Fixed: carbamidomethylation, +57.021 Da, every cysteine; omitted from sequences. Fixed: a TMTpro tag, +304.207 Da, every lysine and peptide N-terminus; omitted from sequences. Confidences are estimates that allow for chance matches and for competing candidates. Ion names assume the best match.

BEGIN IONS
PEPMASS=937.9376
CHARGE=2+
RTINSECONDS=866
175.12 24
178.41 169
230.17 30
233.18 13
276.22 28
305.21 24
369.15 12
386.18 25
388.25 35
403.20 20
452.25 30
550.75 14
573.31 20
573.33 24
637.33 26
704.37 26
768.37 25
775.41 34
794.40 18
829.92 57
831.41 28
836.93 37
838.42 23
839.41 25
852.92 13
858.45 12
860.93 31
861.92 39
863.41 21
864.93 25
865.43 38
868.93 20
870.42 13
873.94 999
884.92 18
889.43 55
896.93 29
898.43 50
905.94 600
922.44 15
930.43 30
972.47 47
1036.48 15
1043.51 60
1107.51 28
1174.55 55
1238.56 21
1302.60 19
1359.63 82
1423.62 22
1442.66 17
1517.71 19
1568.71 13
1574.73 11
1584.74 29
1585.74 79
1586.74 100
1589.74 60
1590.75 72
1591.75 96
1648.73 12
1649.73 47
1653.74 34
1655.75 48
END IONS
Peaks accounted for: y1 (175.12), y3 (403.20), y5 (573.31), y9 (889.43), y10 (1036.48), y11 (1107.51), y14 (1423.62), b1 (452.25), b3 (637.33), b4 (768.37), b5 (839.41), y3-NH3 (386.18), y10-CH4SO (972.47), y11-CH4SO (1043.51), y12-CH4SO (1174.55), y13-CH4SO (1302.60), y14-CH4SO (1359.63), b3-CH4SO (573.33), b4-CH4SO (704.37), b5-CH4SO (775.41), b6-CH4SO (922.44), b13-H2O (1568.71), parent-CH4SO²⁺ (905.94), cleaved tag (305.21)
Matches:
1. M(ox)GQMAM(ox)GGAMGINNR (confidence 90%)
PTMs: oxidation on M1 and oxidation on M6; Monoisotopic mass: 1873.8592 Da; Share of listed intensity explained: 35%; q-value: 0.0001; Species: Homo sapiens; Order not shown by the fragments: G2-Q3, G7-M10, G11-I12

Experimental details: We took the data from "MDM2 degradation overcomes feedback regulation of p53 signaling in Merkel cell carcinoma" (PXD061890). The sample analysed here came from Homo sapiens. The peptides result from digestion with trypsin. Recorded with HCD fragmentation (instrument: Orbitrap Fusion Lumos).